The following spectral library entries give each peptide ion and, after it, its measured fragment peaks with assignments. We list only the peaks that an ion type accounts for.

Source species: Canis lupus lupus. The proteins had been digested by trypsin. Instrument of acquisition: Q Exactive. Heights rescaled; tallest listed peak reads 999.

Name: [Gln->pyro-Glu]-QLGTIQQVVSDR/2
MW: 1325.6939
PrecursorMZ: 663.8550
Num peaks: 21
101.071 200 imm. Q
158.092 420 y1-NH3
175.118 381 y1
197.126 93 a2
254.149 176 a3
282.144 109 b3
355.196 183 a4
365.180 524 b4-H2O
377.177 474 y3
383.191 634 b4
407.211 118 y7-H2O++
476.244 420 y4
478.262 138 b5-H2O
496.277 174 b5
575.314 463 y5
703.376 482 y6
752.398 149 b7
813.417 87 y7-H2O
814.403 260 y7-NH3
831.427 999 y7
944.509 204 y8
Probability: 99%

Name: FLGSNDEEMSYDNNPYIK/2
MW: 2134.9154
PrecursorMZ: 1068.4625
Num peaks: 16
147.113 115 y1
233.164 542 a2
260.196 344 y2
261.159 431 b2
318.180 176 b3
520.313 715 y4
748.395 228 y6
863.422 329 y7
1026.486 387 y8
1113.514 999 y9
1244.555 711 y10
1373.596 546 y11
1502.644 299 y12
1617.657 304 y13
1731.714 184 y14
1875.770 333 y16
Probability: 99%